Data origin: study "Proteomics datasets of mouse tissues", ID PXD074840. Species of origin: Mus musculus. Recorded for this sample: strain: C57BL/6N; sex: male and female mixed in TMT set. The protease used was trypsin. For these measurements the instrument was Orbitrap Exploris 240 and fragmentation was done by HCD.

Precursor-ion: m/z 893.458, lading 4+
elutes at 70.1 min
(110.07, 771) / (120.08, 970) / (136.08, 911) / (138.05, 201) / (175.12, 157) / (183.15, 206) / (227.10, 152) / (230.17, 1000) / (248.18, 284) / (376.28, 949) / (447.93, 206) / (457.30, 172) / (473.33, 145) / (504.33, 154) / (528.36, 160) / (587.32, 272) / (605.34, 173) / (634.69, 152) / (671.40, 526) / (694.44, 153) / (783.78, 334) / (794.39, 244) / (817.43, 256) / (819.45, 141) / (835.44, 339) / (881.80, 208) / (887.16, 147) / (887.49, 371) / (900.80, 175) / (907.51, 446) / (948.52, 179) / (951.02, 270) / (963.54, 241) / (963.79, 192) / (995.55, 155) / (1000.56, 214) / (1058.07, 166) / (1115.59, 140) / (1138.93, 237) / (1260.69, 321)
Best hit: (+229.16)-DLEFTIYDDDDVSPFLDGLEERPQRK(+229.16) [very likely]
Modifications: a TMT 6/10/11-plex tag on the N-terminus and a TMT 6/10/11-plex tag on K26 | Monoisotopic mass: 3569.7932 Da | Explained intensity: 58% | Bond coverage: 11 of 25 | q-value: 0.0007 | Order not shown by the fragments: D1-E3, F4-T5, Y7-D9, P14-D17, G18-E21, R22-R25
Peak annotations: imm(F) (120.08) | imm(Y) (136.08) | cleaved tag (230.17) | y1 (376.28) | y9+++ (447.93) | y5++ (457.30) | b3 (587.32) | y13+++ (605.34) | y9++ (671.40) | b5-H2O (817.43) | b5 (835.44) | y13++ (907.51) | b6 (948.52) | y14++ (951.02) | y15++ (1000.56) | y16++ (1058.07) | y17++ (1115.59)